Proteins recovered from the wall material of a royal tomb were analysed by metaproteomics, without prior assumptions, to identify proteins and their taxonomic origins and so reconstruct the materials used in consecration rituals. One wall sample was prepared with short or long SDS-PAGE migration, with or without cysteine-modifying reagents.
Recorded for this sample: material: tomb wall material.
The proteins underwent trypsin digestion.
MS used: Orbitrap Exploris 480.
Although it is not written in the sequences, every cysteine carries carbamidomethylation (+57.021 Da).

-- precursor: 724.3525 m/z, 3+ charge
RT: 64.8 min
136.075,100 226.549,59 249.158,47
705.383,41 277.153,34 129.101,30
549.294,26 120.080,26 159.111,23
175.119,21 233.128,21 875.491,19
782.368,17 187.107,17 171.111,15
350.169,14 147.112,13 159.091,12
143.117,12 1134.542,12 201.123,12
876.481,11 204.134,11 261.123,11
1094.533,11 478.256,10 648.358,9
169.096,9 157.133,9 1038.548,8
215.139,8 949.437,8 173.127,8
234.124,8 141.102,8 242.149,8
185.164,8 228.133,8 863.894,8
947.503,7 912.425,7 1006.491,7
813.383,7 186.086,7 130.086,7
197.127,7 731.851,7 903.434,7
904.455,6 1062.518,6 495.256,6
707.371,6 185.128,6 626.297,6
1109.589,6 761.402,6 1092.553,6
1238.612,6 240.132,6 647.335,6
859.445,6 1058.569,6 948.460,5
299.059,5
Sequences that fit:
1. YLAPYTGSAIGQHWMYQGK 99%
Mods: none
Elemental formula: C101H143N25O27S
Precursor error: +2.3 ppm
Bond coverage: 11 of 18
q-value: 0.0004
Neutral mass: 2170.036 Da
Residues whose order the peaks leave open: Y1-L2, G7-G11, H13-W14, Y16-Q17
Marked peaks: {"y1+ +K": 147.112, "y2+ +G": 204.134, "y4+ +YQ": 495.256, "y5+ +M": 626.297, "y7+ +HW": 949.437, "y13++": 731.851, "y14++ +T": 782.368, "y15++ +Y": 863.894, "y16++ +P": 912.425, "b2+ +YL": 277.153, "b11+": 1094.533, "y1-H2O+": 129.101, "y1-NH3+": 130.086, "y2-NH3+": 187.107, "y16-H2O++": 903.434, "a2+": 249.158, "internal-AIG": 242.149, "Y immonium": 136.075, "W immonium": 159.091}